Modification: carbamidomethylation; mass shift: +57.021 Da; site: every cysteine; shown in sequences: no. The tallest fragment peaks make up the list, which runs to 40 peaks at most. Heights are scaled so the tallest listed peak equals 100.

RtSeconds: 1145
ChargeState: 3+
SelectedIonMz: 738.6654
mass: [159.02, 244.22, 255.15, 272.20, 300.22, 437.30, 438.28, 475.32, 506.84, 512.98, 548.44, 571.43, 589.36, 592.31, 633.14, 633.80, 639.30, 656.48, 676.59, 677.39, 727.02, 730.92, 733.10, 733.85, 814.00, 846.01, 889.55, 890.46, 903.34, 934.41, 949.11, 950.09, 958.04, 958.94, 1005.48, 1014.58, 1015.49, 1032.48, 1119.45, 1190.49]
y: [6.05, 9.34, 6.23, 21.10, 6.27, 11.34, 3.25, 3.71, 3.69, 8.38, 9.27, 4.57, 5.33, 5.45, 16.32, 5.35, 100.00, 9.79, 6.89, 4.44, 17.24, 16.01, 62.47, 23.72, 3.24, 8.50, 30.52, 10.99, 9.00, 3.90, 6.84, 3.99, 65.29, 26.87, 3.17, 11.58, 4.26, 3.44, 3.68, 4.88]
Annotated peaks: 244.22 y2 | 475.32 y5 | 589.36 y6 | 903.34 y9 | 1032.48 y10 | 1119.45 y11 | 1190.49 y12 | 846.01 y17^2 | 889.55 y18^2 | 958.04 y19^2 | 639.30 y19^3 | 1014.58 y20^2 | 300.22 b2 | 437.30 b3 | 512.98 b9^2 | 548.44 b10^2 | 656.48 b12^2 | 571.43 y6-18 | 949.11 y19-18^2 | 633.14 y19-18^3 | 1005.48 y20-18^2 | 272.20 a2 | 733.10 p-18^3 | 438.28 b3 M+1
ID: WLHSGRGDDASEEGQNGSSPK [very strong, 99%]
Mods: none | Molecular formula: C90H136N30O36 | Theoretical neutral mass: 2212.9734 Da | Error: +0.5 ppm | Intensity explained: 74% | Protein: Alpha-adducin (Add1, Q9QYC0) | Protein positions: 447-467 | Species: Mus musculus | Measured neutral mass: 2212.974 Da

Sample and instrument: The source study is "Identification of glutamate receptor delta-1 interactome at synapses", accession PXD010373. The sample material stems from Mus musculus. Conditions of this sample: strain: Swiss; material: brain synaptic membrane fraction; time: postnatal day 15; extract: immunoprecipitation, on-bead tryptic digest. The proteins were cleaved with trypsin. Recorded with HCD fragmentation (instrument: Orbitrap Fusion Lumos). Fragments were measured at unit resolution, so match them within 0.5 m/z.